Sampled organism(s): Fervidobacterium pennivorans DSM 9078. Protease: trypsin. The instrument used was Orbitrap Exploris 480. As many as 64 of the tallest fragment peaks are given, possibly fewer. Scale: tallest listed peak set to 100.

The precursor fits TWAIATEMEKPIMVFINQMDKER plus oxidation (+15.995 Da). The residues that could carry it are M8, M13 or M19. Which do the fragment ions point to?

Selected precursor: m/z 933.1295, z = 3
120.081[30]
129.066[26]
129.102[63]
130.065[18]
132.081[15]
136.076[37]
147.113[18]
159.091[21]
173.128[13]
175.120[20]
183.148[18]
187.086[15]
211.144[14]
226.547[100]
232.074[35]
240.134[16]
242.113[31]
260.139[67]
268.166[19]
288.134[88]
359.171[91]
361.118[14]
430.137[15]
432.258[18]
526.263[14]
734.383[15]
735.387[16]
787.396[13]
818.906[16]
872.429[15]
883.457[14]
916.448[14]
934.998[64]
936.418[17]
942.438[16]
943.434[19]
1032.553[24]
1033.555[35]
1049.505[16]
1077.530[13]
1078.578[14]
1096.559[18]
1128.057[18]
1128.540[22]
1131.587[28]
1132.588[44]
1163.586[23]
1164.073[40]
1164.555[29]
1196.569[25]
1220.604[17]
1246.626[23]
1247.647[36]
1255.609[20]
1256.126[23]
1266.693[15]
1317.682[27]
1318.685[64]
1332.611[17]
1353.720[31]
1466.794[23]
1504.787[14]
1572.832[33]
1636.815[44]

y7 at 936.418, y8 at 1049.505 and y9 at 1196.569: consistent with M19, not with M13. What is seen for y7 at 936.418, y9 at 1196.569 and y13 at 1636.815 fits M19 and does not fit M8. With the modification at M19, the peptide reads TWAIATEMEKPIMVFINQM[+15.9949]DKER.

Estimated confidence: 0.99
Identified fragments: y1 (175.12) | y3 (432.26) | y7 (936.42) | y8 (1049.51) | y9 (1196.57) | y13 (1636.82) | y13^2+ (818.91) | y17^2+ (1077.53) | y18^2+ (1128.06) | y19^2+ (1163.59) | y21^2+ (1255.61) | b2 (288.13) | b3 (359.17) | y21-H2O^2+ (1246.63) | a2 (260.14) | imm. F (120.08) | imm. W (159.09)